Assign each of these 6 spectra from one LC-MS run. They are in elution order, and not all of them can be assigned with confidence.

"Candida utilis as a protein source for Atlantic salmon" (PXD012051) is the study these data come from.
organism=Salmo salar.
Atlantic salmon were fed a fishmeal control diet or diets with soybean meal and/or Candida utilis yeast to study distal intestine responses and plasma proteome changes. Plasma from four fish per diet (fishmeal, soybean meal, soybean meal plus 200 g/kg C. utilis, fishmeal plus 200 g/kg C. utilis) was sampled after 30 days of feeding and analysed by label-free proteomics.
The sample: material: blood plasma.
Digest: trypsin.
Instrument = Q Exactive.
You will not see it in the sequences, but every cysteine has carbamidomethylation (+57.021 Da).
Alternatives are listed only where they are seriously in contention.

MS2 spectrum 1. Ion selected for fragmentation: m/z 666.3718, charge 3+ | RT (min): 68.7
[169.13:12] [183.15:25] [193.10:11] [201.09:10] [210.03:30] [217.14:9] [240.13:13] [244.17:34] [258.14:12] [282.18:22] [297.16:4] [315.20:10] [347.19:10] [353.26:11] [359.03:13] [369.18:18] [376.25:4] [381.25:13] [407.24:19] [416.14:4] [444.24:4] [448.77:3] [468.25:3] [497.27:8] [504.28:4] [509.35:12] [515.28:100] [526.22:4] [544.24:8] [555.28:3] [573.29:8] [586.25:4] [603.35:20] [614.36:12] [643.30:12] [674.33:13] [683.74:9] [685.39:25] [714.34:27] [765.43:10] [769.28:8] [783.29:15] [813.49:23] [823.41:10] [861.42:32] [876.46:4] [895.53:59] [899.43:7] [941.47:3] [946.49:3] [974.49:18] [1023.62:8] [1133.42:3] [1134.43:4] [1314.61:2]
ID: KDGAGDVAFIKPLAVPAAEK (prob. 99%)
Share of listed intensity explained: 54%
Termini: one end was not made by the enzyme
Assigned peaks: 347.19 y3 | 515.28 y5 | 258.14 y5^2 | 614.36 y6 | 685.39 y7 | 895.53 y9 | 1023.62 y10 | 544.24 b6 | 643.30 b7 | 714.34 b8 | 861.42 b9 | 974.49 b10 | 497.27 y5-H2O | 526.22 b6-H2O | 946.49 a10 | 201.09 int. AE | 240.13 int. PAA | 282.18 int. PLA | 369.18 int. PAAE | 381.25 int. PLAV

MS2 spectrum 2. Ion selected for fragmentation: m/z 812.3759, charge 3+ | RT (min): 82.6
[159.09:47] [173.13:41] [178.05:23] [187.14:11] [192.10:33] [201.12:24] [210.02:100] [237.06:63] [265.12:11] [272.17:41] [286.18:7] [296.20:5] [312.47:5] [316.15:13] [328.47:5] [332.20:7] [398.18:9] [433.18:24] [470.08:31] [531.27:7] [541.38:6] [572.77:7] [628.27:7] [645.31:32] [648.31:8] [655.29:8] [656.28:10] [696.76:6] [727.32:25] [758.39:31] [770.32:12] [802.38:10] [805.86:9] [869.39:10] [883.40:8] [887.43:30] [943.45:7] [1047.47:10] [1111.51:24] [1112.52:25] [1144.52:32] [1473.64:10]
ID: YTWLPYHGASNPCELNCVPR as its M+1 isotope (prob. 99%)
Share of listed intensity explained: 37%
Assigned peaks: 272.17 y2 | 531.27 y4 | 645.31 y5 | 758.39 y6 | 887.43 y7 | 1047.47 y8 | 1144.52 y9 | 572.77 y9^2 | 1473.64 y13 | 805.86 y14^2 | 265.12 b2 | 433.18 b3-H2O | 943.45 b7-H2O | 398.18 int. PYH | 159.09 imm(W)

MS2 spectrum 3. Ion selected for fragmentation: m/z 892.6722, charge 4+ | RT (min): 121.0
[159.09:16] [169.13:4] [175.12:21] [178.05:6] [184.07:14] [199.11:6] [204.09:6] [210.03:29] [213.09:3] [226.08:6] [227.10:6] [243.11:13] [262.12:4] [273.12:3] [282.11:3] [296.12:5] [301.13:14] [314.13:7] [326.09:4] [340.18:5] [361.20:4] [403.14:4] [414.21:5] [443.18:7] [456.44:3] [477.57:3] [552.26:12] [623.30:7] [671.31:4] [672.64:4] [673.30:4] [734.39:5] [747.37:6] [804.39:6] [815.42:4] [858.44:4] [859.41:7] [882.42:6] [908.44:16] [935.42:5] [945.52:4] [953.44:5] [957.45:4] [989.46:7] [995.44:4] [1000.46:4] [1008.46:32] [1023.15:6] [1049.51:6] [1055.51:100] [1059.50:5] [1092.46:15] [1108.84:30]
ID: NQCPTGWFQFGSRCFMFVETARSWPLAER as its M+2 isotope (prob. 60%)
Assigned peaks: 175.12 y1 | 858.44 y7 | 1000.46 y16^2 | 243.11 b2 | 403.14 b3 | 226.08 b2-NH3 | 159.09 imm(W)

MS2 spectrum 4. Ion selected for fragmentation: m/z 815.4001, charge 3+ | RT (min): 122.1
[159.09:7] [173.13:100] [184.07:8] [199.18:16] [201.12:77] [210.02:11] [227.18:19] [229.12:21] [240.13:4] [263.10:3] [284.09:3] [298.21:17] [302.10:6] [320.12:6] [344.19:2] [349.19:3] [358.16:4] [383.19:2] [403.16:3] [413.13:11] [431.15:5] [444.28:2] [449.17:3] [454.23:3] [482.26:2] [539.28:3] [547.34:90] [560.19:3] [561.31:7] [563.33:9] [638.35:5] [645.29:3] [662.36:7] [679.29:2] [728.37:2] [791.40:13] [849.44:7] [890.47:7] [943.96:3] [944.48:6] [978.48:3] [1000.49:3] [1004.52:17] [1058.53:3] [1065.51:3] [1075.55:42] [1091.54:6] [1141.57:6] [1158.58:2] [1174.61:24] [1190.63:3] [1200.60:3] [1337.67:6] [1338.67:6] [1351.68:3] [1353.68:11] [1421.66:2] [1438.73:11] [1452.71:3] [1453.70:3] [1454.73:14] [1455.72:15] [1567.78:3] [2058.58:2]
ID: not identified

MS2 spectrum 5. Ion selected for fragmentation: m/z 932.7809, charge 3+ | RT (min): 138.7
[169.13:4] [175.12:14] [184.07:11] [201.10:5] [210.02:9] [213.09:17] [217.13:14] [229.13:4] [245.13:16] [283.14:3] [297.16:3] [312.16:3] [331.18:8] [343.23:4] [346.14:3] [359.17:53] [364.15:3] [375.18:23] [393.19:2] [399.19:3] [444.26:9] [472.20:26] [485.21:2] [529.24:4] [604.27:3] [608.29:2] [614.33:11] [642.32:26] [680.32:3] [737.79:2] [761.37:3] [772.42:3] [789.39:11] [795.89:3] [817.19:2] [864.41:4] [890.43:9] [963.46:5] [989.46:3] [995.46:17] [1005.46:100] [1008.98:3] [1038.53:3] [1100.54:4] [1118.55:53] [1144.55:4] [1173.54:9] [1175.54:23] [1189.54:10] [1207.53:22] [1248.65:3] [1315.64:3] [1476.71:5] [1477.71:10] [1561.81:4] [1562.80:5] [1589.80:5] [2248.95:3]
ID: RAEDGIFTDIPFNIPDVSEMGVW[Dioxidation]R (prob. 85%) / RAEDGIFTDIPFNIPDVSEM[Dioxidation]GVWR (prob. 5%)
Too few site-determining ions to place the modification firmly.
Share of listed intensity explained: 69%
Assigned peaks (first sequence): 175.12 y1 | 393.19 y2 | 680.32 y5 | 995.46 y8 | 1207.53 y10 | 604.27 y10^2 | 529.24 b5 | 642.32 b6 | 789.39 b7 | 890.43 b8 | 1005.46 b9 | 1118.55 b10 | 1476.71 b13 | 1589.80 b14 | 375.18 y2-H2O | 1189.54 y10-H2O | 1100.54 b10-H2O | 614.33 a6 | 213.09 int. PD | 217.13 int. PF-CO | 245.13 int. PF | 312.16 int. PDV | 359.17 int. PFN

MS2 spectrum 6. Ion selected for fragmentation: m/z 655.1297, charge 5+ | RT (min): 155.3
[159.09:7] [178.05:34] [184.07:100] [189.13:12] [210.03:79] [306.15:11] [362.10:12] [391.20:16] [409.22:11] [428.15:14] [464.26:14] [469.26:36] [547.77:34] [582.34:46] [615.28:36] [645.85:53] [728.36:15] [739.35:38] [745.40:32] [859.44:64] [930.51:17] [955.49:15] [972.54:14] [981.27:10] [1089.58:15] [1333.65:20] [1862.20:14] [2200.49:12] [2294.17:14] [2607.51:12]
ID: HGGVIM[Oxidation]GAIGNAVGLMDDLVGGMSALSDLHAFK as its M+2 isotope (prob. 60%)
Assigned peaks: 1333.65 y13 | 464.26 b5 | 306.15 b6^2 | 739.35 b8 | 547.77 b12^2